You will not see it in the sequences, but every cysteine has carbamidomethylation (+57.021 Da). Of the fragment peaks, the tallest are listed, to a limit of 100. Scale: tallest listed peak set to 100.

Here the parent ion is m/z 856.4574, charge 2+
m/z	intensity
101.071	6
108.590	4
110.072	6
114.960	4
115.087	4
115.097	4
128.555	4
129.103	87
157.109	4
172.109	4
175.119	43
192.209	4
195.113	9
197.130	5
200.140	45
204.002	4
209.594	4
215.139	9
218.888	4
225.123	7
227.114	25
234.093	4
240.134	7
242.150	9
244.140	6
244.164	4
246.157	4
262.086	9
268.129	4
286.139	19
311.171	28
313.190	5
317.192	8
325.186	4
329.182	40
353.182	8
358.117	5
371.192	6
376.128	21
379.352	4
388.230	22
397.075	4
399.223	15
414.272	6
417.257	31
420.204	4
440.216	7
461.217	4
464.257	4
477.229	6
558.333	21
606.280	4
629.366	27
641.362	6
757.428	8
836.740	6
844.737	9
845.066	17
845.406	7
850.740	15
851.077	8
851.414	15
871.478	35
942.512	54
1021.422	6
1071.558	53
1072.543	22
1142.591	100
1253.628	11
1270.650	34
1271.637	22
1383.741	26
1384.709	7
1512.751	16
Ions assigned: {"imm Q": 101.071, "y1-18": 157.109, "y1": 175.119, "b2": 200.140, "internal LQ": 242.150, "y2": 246.157, "b3-18": 311.171, "y3": 317.192, "b3": 329.182, "internal ELQ-18": 353.182, "internal ELQ": 371.192, "y4": 388.230, "y6": 558.333, "y7": 629.366, "b6": 641.362, "y8": 757.428, "y9": 871.478, "y10": 942.512, "y11": 1071.558, "y12": 1142.591, "y13-17": 1253.628, "y13": 1270.650, "y14": 1383.741, "y15": 1512.751}
Candidates, best first:
* AKELQAEANQAGIAAAR (0.99)
Modified residues: none
Matched intensity: 55%
Bond coverage: 14 of 16
Source protein: Myosin-2 (NCU01440, V5INB2)
Measured neutral mass: 1710.900 Da

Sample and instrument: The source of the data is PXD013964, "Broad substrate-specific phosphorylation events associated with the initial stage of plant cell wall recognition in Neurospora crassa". Taxon: Neurospora crassa. The sample: strain: FGSC 2489; genotype: wild type; medium: Vogel's salts, pre-grown on 2% sucrose; treatment: D-galacturonic acid + L-rhamnose; dose: 1 mM each; time: 2 minute. Peptides were generated by digestion with trypsin. MS used: Q Exactive.